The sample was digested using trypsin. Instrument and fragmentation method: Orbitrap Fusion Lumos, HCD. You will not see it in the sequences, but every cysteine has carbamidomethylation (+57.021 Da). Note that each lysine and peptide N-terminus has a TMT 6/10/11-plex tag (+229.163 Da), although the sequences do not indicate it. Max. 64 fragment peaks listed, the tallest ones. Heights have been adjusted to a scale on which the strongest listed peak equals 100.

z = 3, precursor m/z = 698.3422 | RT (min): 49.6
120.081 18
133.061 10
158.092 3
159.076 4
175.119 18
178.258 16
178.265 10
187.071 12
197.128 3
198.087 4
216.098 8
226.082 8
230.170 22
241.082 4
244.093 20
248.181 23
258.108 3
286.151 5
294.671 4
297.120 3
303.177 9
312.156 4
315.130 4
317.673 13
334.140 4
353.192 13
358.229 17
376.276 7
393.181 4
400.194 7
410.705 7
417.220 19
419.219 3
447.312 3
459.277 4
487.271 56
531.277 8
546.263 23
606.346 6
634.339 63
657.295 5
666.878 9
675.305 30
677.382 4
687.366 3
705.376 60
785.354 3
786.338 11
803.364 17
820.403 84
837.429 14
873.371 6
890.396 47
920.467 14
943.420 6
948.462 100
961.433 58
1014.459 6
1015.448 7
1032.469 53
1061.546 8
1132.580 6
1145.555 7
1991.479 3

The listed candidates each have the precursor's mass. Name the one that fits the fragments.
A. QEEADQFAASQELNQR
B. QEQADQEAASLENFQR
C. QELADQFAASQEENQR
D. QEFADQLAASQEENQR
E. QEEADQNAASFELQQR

Answer D: QEFADQLAASQEENQR. Matched ions (b and y): 5 for A, 4 for B, 13 for C, 18 for D and 4 for E.

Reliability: 99%
Marked peaks: 120.081 = imm F, 158.092 = y1-NH3, 159.076 = internal AS, 175.119 = y1, 187.071 = internal AD, 198.087 = internal SQ-H2O, 216.098 = internal SQ, 230.170 = whole tag, 244.093 = internal DQ, 258.108 = internal QE, 286.151 = y2-NH3, 303.177 = y2, 315.130 = internal ADQ, 334.140 = internal FAD, 358.229 = b1, 393.181 = y6-H2O++, 400.194 = y3-NH3, 417.220 = y3, 459.277 = a2, 487.271 = b2, 546.263 = y4, 606.346 = a3, 634.339 = b3, 657.295 = y5-H2O, 675.305 = y5, 677.382 = a4, 687.366 = b4-H2O, 705.376 = b4, 785.354 = y6-H2O, 786.338 = y6-NH3, 803.364 = y6, 820.403 = b5, 873.371 = y7-NH3, 890.396 = y7, 920.467 = a6, 943.420 = y8-H2O, 948.462 = b6, 961.433 = y8, 1014.459 = y9-H2O, 1015.448 = y9-NH3, 1032.469 = y9, 1061.546 = b7, 1132.580 = b8, 1145.555 = y10